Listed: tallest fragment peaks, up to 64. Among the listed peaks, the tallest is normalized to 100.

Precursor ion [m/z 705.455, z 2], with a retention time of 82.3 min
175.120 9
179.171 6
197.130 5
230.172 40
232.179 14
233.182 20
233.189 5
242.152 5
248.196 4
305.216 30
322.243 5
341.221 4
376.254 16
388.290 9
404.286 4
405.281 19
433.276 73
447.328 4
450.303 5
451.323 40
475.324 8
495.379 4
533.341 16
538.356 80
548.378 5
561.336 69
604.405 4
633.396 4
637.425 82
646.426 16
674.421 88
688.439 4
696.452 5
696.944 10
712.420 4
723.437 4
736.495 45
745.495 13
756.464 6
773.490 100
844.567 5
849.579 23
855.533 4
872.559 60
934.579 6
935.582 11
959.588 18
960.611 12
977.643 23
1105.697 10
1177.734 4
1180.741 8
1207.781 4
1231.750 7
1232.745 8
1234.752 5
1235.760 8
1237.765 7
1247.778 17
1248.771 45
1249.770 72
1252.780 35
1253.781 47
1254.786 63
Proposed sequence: [TMTpro]-QQLVVSK[TMTpro]
Match probability: 0.99
Not ruled out: -
PTMs: a TMTpro tag on the N-terminus and a TMTpro tag on K7 | Molecular formula: C51[13C]14H114N12[15N]4O17 | Monoisotopic mass: 1408.8899 Da | Share of listed intensity explained: 61% | Backbone bonds with an ion: 6 of 6 | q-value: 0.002 | Residues the ladder does not order: none
Peaks accounted for:
  242.15 int(QL)
  305.22 tag ion
  341.22 int(QLV)
  405.28 a1
  433.28 b1
  451.32 y1
  533.34 a2
  538.36 y2
  561.34 b2
  637.43 y3
  646.43 a3
  674.42 b3
  696.45 parent-H2O++
  696.94 parent-NH3++
  736.50 y4
  745.50 a4
  756.46 b4-NH3
  773.49 b4
  844.57 a5
  849.58 y5
  855.53 b5-NH3
  872.56 b5
  959.59 b6
  960.61 y6-NH3
  977.64 y6

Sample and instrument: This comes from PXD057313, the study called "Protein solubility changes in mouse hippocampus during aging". The sample was obtained from Mus musculus. The sample: run type: fraction series; material: hippocampus; fraction: 9. The proteins underwent trypsin digestion. The peptide ions were fragmented by HCD; the mass spectrometer was Orbitrap Exploris 480.